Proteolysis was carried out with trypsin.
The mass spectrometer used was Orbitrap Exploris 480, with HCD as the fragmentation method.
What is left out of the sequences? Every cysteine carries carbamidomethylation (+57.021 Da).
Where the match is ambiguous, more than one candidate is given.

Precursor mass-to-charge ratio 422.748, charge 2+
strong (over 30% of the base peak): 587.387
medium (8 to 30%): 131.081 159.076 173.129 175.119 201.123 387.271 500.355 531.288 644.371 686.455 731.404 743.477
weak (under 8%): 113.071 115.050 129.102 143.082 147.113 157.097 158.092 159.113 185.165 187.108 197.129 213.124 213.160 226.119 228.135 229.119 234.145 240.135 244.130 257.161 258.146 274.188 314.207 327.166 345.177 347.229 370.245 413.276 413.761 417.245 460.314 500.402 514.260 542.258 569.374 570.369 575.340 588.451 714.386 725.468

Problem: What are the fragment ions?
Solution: y1 175.119; y3 417.245; y4 531.288; y5 644.371; y6 731.404; b2 201.123; b3 314.207; y1-NH3 158.092; y4-NH3 514.260; a2 173.129

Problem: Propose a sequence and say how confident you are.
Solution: ISINLER
ID confidence: 0.98

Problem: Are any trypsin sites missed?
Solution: No.

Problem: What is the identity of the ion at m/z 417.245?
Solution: The signal at m/z 417.245 is annotated y3: the last 3 residues (LER), charge 1+.

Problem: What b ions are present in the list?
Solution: b2 and b3.